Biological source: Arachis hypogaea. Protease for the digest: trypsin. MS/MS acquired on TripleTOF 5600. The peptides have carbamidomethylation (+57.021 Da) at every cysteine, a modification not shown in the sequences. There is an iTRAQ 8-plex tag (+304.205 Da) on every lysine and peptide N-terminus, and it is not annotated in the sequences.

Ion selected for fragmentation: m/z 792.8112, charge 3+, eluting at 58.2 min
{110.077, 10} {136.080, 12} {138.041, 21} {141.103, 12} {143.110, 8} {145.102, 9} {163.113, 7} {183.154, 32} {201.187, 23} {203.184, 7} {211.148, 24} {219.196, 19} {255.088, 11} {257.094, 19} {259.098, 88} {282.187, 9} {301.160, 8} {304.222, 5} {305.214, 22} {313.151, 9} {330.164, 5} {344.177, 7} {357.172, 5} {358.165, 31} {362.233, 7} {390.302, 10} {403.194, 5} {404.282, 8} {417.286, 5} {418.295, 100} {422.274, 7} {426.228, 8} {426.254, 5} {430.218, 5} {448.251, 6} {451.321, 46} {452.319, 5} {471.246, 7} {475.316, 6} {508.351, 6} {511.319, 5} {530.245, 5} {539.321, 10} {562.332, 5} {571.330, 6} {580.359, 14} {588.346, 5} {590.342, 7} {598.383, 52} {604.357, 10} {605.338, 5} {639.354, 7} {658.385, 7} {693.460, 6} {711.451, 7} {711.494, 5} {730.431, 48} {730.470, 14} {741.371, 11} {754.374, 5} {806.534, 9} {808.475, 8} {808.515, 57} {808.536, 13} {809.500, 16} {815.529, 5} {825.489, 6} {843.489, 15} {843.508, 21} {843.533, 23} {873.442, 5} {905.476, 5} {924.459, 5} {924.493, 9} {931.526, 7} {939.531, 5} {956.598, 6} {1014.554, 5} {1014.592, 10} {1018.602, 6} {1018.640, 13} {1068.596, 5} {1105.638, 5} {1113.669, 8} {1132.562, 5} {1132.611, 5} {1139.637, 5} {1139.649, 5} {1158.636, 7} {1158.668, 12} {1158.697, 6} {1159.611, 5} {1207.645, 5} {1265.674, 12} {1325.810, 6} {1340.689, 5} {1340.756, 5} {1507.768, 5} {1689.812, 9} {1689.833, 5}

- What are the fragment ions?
  305.214: intact tag, 313.151: int. PTN, 390.302: a1, 418.295: b1, 451.321: y1, 598.383: y2, 658.385: y9-H2O²⁺, 693.460: y3-H2O, 730.431: b4, 808.515: y4, 815.529: a5, 843.533: b5, 956.598: b6, 1018.640: y6, 1158.668: b8, 1340.756: b10-H2O

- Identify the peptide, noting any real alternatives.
  1. LPTNILSDLSPIPLFK (99%)